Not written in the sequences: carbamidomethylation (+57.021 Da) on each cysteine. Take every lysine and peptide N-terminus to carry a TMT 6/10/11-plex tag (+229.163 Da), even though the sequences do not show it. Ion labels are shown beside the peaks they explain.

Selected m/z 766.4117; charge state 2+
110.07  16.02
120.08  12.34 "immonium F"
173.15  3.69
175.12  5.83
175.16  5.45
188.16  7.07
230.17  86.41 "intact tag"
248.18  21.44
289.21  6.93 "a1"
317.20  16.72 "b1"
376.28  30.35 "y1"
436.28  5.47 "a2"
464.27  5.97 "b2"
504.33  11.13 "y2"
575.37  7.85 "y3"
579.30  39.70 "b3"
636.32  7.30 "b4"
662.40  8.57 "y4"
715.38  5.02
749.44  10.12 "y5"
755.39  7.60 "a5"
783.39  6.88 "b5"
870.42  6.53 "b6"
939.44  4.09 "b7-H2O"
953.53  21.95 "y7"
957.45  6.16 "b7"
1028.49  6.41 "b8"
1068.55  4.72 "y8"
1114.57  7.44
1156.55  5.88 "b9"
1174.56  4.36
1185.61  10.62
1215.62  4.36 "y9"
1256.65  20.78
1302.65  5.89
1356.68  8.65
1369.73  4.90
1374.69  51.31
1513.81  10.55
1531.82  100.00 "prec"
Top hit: SFDGFSSAQK - 0.99
Calculated mass: 1530.8084 Da
Matched intensity: 69%
Backbone bonds with an ion: 9 of 9
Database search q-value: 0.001
Protein: Heme-binding protein 2 (HEBP2, Q9Y5Z4)
Protein positions: 141-150
Species: Homo sapiens
Order not shown by the fragments: none

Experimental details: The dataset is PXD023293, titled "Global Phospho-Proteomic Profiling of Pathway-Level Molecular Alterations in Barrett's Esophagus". The sample was taken from Homo sapiens. Proteins were subjected to digestion with trypsin. Acquired on Q Exactive HF-X. Multiply charged fragments may be listed at their singly charged m/z, since the data were charge-deconvoluted.